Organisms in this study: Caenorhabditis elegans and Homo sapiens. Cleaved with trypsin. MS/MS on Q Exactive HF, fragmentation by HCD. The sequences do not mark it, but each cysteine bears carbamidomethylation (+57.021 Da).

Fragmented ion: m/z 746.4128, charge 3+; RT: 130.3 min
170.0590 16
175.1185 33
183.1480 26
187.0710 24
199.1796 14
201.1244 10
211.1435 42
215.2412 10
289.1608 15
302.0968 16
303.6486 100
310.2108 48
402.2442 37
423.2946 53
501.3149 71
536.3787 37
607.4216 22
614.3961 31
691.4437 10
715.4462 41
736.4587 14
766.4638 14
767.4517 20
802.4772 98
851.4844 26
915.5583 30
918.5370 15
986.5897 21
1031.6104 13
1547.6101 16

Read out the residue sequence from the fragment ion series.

The uncharged mass of the precursor at m/z 746.4128 (3+) is 2236.217 Da.

y series | from C-terminus | start H2O + H+ (19.018):
y1 175.1185: +156.1007 = R
y2 289.1608: +114.0423 = N
y3 402.2442: +113.0834 = L/I
y4 501.3149: +99.0707 = V
y5 614.3961: +113.0812 = L/I
y6 715.4462: +101.0501 = T
y7 802.4772: +87.0310 = S
y8 915.5583: +113.0811 = L/I
y9 986.5897: +71.0314 = A
Subtract the last y ion from the whole peptide (MH+): 1250.63 = a gap, left open

b series from the N-terminal end, starting value H+ (1.007):
b2 211.1435: +210.1362 = a mass that would fit L/I + P
b3 310.2108: +99.0673 = V
b4 423.2946: +113.0838 = L/I
b5 536.3787: +113.0841 = L/I
b6 607.4216: +71.0429 = A
b7 736.4587: +129.0371 = E
b8 851.4844: +115.0257 = D

The complement of y 986.5897 lies 400.16 from b 851.4844: a gap, left open

The steps fix <gap 210.1362>VLLAED<gap 400.16>ALSTLVLNR, where a mass stands for residues that they leave open. Any L could be I.

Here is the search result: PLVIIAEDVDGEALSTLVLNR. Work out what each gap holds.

210.1362: PL, 210.137 by calculation
400.16: VDGE, 400.159 by calculation
Total: 2236.231 Da calculated, 2236.217 Da from the precursor.

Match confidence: high
Peak identities: 802.48 y7; 501.31 y4; 423.29 b4; 310.21 b3; 211.14 b2; 715.45 y6; 402.24 y3; 536.38 b5; 175.12 y1; 614.40 y5; 915.56 y8; 183.15 a2; 851.48 b8; 187.07 int. GE; 607.42 b6; 986.59 y9; 302.10 int. DGE; 289.16 y2; 736.46 b7; 201.12 int. LS